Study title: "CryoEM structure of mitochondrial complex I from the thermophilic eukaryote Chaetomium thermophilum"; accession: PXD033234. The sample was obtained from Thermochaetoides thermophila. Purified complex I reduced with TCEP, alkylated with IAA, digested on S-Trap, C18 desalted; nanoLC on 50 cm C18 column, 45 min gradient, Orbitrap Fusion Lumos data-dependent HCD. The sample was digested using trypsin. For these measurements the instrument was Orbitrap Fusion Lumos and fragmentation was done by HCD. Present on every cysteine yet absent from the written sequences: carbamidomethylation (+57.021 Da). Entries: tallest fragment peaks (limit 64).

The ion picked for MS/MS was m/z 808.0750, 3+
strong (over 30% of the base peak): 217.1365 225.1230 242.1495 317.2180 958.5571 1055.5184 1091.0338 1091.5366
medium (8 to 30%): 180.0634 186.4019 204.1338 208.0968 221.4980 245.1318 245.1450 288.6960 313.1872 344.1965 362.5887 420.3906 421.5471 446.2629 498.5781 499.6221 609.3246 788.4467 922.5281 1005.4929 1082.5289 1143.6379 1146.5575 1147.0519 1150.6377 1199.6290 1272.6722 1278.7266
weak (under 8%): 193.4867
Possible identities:
1. LQATGDDQNSNKDLISLYEGIK, 0.90
PTMs: none; Error: +0.3 ppm; Cleavages seen: 8 of 21; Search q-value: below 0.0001; Protein's organism: Chaetomium thermophilum; Neutral mass: 2421.203 Da; Order not shown by the fragments: L1-Q2, T4-N11, D13-L14, I15-L17, G20-K22
Peak annotations: 225.1230: b2-NH3, 242.1495: b2, 313.1872: b3, 317.2180: y3, 446.2629: y4, 609.3246: y5, 922.5281: y8, 1055.5184: y19++, 1082.5289: y20-NH3++, 1091.0338: y20++, 1091.5366: y20++ iso1, 1146.5575: y21-NH3++, 1147.0519: y21-NH3++ iso1, 1150.6377: y10, 1278.7266: y11
Looks chimeric with: MIVENAGLEGSVVIGK, 2+, precursor 808.44. Ions: 204.1338: y2, 245.1318: b2, 788.4467: y8, 958.5571: y10, 1143.6379: y12, 1272.6722: y13